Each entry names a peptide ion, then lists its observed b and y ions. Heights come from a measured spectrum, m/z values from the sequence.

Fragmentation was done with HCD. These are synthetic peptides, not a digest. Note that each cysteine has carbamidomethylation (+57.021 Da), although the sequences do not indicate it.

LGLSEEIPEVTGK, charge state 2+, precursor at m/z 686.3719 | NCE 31
147.113 2 y1
171.113 12 b2
204.134 6 y2
284.197 8 b3
305.182 17 y3
315.676 1 y6^2
371.229 5 b4
404.250 9 y4
500.271 2 b5
533.293 3 y5
601.319 4 y11^2
629.314 8 b6
630.346 100 y6
742.398 2 b7
743.430 21 y7
872.472 22 y8
1001.515 17 y9
1088.547 40 y10
1201.631 2 y11
1258.652 7 y12

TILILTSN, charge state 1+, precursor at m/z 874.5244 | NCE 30
215.139 100 b2
328.223 90 b3
434.225 9 y4
441.307 26 b4
547.309 9 y5

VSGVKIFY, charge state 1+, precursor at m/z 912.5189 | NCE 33
182.081 2 y1
187.108 8 b2
244.129 40 b3
329.150 10 y2
343.198 63 b4
471.293 23 b5
570.329 26 y4
584.377 100 b6
731.445 34 b7
813.451 2 y7

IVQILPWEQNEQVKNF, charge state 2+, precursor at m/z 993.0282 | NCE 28
213.160 11 b2
280.129 5 y2
341.218 100 b3
408.224 16 y3
454.302 83 b4
507.293 4 y4
567.386 21 b5
635.351 3 y5
709.839 8 y11^2
764.394 2 y6
766.381 4 y12^2
878.437 8 y7
886.952 3 y14^2
1006.495 5 y8
1135.538 5 y9
1321.617 3 y10
1418.670 79 y11
1531.754 12 y12
1644.838 4 y13

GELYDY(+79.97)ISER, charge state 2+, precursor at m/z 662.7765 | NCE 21
175.119 5 y1
187.071 23 b2
300.155 65 b3
304.162 5 y2
391.194 15 y3
463.219 16 b4
504.278 13 y4
513.202 46 y7^2
569.744 100 y8^2
578.246 10 b5
747.307 22 y5
821.275 4 b6
862.334 81 y6
934.359 9 b7
1021.391 4 b8
1025.398 95 y7
1138.482 15 y8

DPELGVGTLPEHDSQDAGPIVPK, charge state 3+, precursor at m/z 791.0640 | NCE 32
147.113 9 y1
213.087 34 b2
244.166 100 y2
342.130 99 b3
343.234 13 y3
455.214 14 b4
512.235 25 b5
553.371 4 y5
610.392 5 y6
611.304 10 b6
632.320 8 y12^2
668.325 3 b7
681.429 8 y7
745.368 29 y14^2
769.373 2 b8
788.368 2 b15^2
796.456 3 y8
801.910 6 y15^2
852.434 2 y16^2
880.944 14 y17^2
924.515 1 y9
930.479 4 y18^2
958.989 17 y19^2
1011.547 5 y10
1015.531 5 y20^2
1080.053 2 y21^2
1126.574 6 y11
1263.633 4 y12
1392.675 2 y13
1489.728 14 y14
1575.729 2 b15

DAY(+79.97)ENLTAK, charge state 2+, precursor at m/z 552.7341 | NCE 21
147.113 11 y1
187.071 50 b2
218.150 18 y2
319.198 32 y3
430.101 21 b3
432.282 8 y4
459.702 4 y7^2
495.221 27 y8^2
546.325 20 y5
559.144 8 b4
673.187 5 b5
675.367 38 y6
786.271 10 b6
887.318 5 b7
918.397 100 y7
958.355 1 b8

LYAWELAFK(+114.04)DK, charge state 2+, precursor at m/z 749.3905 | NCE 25
147.113 5 y1
262.140 14 y2
277.155 72 b2
348.192 57 b3
504.278 20 y3
534.271 13 b4
575.798 18 y8^2
611.317 45 y9^2
651.346 55 y4
663.314 26 b5
692.848 26 y10^2
722.383 73 y5
776.398 12 b6
835.467 74 y6
847.435 14 b7
964.510 100 y7
1150.589 84 y8
1221.626 98 y9
1236.641 7 b9

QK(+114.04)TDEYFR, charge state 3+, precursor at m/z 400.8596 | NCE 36
161.597 2 y2^2
175.119 61 y1
243.129 1 y3^2
322.187 100 y2
485.251 62 y3
614.293 30 y4
729.320 14 y5
830.368 17 y6